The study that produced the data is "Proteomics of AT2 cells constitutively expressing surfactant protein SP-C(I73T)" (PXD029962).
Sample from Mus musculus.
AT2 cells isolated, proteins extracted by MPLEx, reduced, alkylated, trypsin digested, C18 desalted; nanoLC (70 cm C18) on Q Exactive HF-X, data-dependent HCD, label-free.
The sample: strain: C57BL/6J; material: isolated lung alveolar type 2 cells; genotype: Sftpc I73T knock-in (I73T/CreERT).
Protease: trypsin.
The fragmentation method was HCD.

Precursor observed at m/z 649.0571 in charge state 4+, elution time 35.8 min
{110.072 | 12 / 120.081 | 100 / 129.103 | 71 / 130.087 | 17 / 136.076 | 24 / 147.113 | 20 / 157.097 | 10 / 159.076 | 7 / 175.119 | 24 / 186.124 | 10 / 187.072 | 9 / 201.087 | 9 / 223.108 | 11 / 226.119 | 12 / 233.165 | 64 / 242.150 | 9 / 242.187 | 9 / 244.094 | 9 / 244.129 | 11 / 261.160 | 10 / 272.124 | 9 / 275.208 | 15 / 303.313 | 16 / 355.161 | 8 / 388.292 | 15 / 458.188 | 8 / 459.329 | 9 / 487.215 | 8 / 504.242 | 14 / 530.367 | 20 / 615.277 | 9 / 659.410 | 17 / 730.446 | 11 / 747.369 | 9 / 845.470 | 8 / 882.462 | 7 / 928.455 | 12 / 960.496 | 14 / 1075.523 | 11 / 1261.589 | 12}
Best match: FIDKDQQPSGSEGEDDDAEAALKK - near certain, 99%
PTMs: none
Calculated monoisotopic mass: 2592.1827 Da
Mass error: +6.4 ppm
Matched intensity: 76%
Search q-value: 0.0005
Source protein: THUMP domain-containing protein 1 (Thumpd1, Q99J36)
Annotation:
- 147.113: y1
- 275.208: y2
- 388.292: y3
- 459.329: y4
- 530.367: y5
- 659.410: y6
- 730.446: y7
- 845.470: y8
- 960.496: y9
- 1075.523: y10
- 1261.589: y12
- 261.160: b2
- 747.369: b6
- 129.103: y1-H2O
- 130.087: y1-NH3
- 244.129: b4-NH3++
- 233.165: a2
- 159.076: internal EG-CO
- 187.072: internal EG
- 201.087: internal AE
- 226.119: internal QP
- 242.187: internal LK
- 244.094: internal DQ
- 272.124: internal AEA
- 458.188: internal PSGSE
- 487.215: internal DKDQ
- 120.081: immonium F